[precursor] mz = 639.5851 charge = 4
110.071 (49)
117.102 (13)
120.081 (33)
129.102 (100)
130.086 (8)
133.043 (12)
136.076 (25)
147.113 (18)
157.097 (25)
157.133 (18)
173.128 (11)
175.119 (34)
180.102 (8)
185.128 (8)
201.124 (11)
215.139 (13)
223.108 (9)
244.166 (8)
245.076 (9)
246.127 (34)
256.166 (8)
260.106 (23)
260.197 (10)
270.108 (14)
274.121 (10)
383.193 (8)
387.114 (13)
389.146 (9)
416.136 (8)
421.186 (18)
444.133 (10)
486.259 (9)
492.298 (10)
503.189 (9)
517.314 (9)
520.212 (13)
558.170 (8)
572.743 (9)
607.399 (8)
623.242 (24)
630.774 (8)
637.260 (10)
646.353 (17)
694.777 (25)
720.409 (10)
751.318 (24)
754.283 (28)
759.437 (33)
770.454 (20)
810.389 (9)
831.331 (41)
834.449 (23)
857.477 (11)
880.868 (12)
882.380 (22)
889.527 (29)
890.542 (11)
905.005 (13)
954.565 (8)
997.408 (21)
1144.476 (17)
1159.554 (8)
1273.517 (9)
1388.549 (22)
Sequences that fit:
1. SNGNFVQPGDLVLSHTPGQPLHIK - very likely, 90%
Modifications: none
Precursor mass error: -7.0 ppm
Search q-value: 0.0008
Taxon: Mus musculus
Observed mass: 2554.311 Da
Order taken from the database: S1-F5, P8-D10, L11-T16, P17-Q19, P20-H22
Labelled peaks:
mz,ion
129.10,y1-H2O
110.07,imm. H
120.08,imm. F
889.53,y8
770.45,y14++
147.11,y1
646.35,y18+++
270.11,int PGD
905.01,y17++
520.21,b5
260.20,y2
503.19,b5-NH3
130.09,y1-NH3
383.19,int PGDL
607.40,y5
Probably co-isolated: GVVC[+57.0215]IDEFDKMSDMDR (3+), giving b2 157.10, y1 175.12, b3 256.17, y3 421.19, y5 623.24, y6 754.28, y7 882.38, y8 997.41, y9 1144.48, y10 1273.52, y11 1388.55

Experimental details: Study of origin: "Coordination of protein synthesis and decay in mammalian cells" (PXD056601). Organism: Mus musculus. The protein sample was treated with trypsin for digestion. Mass spectrometer Orbitrap Exploris 480, fragmentation HCD.